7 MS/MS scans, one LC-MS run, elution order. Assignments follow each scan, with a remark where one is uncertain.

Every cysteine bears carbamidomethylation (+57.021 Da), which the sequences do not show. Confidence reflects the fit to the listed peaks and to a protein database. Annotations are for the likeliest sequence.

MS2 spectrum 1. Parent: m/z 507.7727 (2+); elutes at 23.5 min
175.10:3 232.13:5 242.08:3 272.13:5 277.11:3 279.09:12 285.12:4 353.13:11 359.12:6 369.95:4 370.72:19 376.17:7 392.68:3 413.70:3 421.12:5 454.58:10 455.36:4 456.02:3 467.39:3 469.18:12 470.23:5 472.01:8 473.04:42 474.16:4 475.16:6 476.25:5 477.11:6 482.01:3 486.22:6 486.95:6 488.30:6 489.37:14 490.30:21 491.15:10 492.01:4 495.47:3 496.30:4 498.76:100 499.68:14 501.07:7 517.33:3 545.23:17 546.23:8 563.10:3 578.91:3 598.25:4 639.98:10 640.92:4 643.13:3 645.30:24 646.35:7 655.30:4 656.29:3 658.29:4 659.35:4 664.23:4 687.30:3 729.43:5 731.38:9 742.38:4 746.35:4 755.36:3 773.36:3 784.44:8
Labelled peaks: 175.10 is y1 | 272.13 is y2 | 285.12 is b4 | 359.12 is y3 | 469.18 is b6 | 488.30 is y4 | 545.23 is y5 | 546.23 is y5 13C | 655.30 is b8 | 658.29 is y6 | 729.43 is y7 | 742.38 is b9
Peptide call: AAAAALGESPR selected as M+1, probability 0.99
PTMs: none; Molecular formula: C42H72N14O15; Measured neutral mass: 1013.531 Da (M+1 peak); Residues whose order the peaks leave open: none

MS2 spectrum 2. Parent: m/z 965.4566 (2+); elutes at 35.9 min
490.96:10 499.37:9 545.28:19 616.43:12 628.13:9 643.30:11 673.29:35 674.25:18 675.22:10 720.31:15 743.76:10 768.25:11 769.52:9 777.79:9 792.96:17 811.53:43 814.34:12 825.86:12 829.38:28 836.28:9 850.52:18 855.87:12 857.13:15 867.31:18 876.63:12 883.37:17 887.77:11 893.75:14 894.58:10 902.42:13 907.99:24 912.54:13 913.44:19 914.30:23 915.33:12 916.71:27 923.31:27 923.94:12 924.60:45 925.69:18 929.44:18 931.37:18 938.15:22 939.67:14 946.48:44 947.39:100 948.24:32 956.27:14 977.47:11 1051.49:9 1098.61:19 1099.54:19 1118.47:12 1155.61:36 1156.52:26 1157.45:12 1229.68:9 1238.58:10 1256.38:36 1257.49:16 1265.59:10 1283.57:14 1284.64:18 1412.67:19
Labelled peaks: 499.37 is b6-H2O | 545.28 is y7 | 616.43 is y8 | 673.29 is y9 | 674.25 is y9 13C | 811.53 is y11-H2O | 829.38 is y11 | 956.27 is p-H2O++ | 1098.61 is y14 | 1155.61 is y15 | 1156.52 is y15 13C | 1238.58 is b15-H2O | 1256.38 is b15 | 1257.49 is b15 13C | 1265.59 is y17-H2O | 1283.57 is y17 | 1412.67 is y18
Peptide call: SSVSGVEGAGGPDGVGAGAGAGGR selected as M+1, probability 0.90
PTMs: none; Molecular formula: C76H125N27O32; Measured neutral mass: 1928.899 Da (M+1 peak); Residues whose order the peaks leave open: S1-V6, G8-A9, G11-D13, G14-V15, G18-R24

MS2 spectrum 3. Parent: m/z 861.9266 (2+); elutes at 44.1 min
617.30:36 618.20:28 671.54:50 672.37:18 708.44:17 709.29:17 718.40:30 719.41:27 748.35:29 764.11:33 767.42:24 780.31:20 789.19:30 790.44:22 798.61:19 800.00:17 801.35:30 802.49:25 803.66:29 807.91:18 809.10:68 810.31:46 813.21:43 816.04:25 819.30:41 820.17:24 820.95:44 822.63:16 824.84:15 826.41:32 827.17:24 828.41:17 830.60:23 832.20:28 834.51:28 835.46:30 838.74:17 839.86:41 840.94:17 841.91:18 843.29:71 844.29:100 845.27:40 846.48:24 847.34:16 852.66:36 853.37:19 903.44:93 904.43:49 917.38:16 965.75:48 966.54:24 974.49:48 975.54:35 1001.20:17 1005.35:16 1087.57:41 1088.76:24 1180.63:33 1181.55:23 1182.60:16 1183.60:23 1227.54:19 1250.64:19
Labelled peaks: 617.30 is y5 | 718.40 is y6 | 748.35 is b6 | 801.35 is b7-H2O | 819.30 is b7 | 820.17 is b7 13C | 852.66 is p-H2O++ | 903.44 is y9 | 904.43 is y9 13C | 974.49 is y10 | 975.54 is y10 13C | 1087.57 is y11 | 1088.76 is y11 13C | 1250.64 is y12
Peptide call: ENVEYIAGGATQNSIR selected as M+1, probability 0.99
PTMs: none; Molecular formula: C72H116N22O27; Measured neutral mass: 1721.839 Da (M+1 peak); Residues whose order the peaks leave open: E1-E4, G8-A10, Q12-R16

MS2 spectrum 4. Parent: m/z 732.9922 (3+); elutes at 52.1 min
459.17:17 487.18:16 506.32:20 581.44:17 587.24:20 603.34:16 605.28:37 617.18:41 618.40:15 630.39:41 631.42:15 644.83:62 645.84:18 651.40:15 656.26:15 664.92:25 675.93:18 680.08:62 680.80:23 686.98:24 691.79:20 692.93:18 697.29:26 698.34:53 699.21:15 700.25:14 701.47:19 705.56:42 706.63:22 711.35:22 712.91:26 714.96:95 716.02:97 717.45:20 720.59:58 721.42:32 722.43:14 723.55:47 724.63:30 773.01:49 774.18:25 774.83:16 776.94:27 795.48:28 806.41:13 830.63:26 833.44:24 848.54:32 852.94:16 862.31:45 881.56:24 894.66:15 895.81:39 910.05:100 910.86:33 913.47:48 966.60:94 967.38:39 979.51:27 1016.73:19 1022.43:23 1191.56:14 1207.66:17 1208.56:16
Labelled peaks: 487.18 is y14+++ | 603.34 is y5-NH3 | 617.18 is b13++ | 686.98 is b15-H2O++ | 701.47 is y13++ | 795.48 is y15++ or b8 | 806.41 is y6 | 852.94 is y16++ | 881.56 is y17++ | 910.05 is y18++ | 966.60 is y19++
Peptide call: YTIGGDMGGGEGHTGWVSCVR selected as M+1, probability 0.65; else none of these, probability 0.35
Measured neutral mass: 2195.955 Da (M+1 peak)

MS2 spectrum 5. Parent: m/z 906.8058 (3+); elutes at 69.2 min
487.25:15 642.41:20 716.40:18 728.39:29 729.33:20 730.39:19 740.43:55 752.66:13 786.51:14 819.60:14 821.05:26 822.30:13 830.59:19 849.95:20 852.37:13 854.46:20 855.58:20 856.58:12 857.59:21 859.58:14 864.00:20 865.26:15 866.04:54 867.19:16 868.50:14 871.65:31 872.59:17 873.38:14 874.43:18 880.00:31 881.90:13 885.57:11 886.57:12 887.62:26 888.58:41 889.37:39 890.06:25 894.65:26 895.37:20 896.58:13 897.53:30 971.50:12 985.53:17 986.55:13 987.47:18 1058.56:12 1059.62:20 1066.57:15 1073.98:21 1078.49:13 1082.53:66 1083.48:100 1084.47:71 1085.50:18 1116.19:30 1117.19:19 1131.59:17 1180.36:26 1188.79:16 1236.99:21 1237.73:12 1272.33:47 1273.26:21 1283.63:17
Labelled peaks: 487.25 is y4 | 716.40 is b14++ | 786.51 is y7 | 830.59 is b16++ | 864.00 is y17++ | 866.04 is b17++ | 874.43 is b8-H2O | 987.47 is y9 | 1058.56 is y10 | 1059.62 is b21++ | 1078.49 is b10 | 1116.19 is b22++ | 1180.36 is b23++ | 1236.99 is b24++ | 1272.33 is b25++
Peptide call: HPSCIILAVSPANADLANSDALQLAR selected as M+1, probability 0.99
PTMs: only the fixed ones; Molecular formula: C116H193N35O38S; Measured neutral mass: 2717.396 Da (M+1 peak); Residues whose order the peaks leave open: H1-V9, P11-A14, D15-L16, N18-S19, D20-A21

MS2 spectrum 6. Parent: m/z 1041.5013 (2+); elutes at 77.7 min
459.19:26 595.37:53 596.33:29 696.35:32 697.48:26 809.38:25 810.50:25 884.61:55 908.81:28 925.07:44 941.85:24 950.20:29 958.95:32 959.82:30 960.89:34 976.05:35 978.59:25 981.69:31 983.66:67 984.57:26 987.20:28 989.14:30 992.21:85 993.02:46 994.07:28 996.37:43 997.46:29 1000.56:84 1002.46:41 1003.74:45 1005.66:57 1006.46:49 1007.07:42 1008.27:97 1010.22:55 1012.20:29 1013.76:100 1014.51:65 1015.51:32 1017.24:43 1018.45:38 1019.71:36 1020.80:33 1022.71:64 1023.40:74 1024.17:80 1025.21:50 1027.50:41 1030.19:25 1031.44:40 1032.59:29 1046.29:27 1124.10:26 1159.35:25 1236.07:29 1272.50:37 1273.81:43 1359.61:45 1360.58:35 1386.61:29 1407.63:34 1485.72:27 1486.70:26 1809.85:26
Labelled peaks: 459.19 is y4 | 809.38 is b8 | 884.61 is y17++ | 941.85 is y18++ | 1272.50 is y12 | 1359.61 is y13 | 1360.58 is y13 13C
Peptide call: VVDFGGFSNLGDDDLANIGR selected as M+1, probability 0.80; else none of these, probability 0.20
Measured neutral mass: 2080.988 Da (M+1 peak)

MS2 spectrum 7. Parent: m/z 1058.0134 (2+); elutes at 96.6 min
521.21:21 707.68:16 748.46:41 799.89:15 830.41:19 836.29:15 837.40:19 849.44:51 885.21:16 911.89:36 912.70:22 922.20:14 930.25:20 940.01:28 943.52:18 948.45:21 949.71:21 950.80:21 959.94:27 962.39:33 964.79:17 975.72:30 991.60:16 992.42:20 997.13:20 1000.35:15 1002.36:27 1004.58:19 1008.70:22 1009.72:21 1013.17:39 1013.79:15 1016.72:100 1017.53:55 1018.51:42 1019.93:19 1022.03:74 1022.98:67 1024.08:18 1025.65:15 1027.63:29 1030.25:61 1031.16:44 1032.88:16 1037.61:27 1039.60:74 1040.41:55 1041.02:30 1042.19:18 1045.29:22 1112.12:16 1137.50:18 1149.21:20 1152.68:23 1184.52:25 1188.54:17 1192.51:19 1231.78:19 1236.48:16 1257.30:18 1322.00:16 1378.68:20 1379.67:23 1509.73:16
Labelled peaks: 521.21 is y5 | 748.46 is y7 | 849.44 is y8 | 922.20 is b8 | 962.39 is y9 | 1152.68 is b10 | 1192.51 is y11 | 1378.68 is y13
Peptide call: TWVDSFGEMVLTNLTTGDK selected as M+1, probability 0.55; else none of these, probability 0.45
Measured neutral mass: 2114.012 Da (M+1 peak)

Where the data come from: Protease used: trypsin. The fragments were produced by CID. MS2 resolution: low (0.5 m/z tolerance).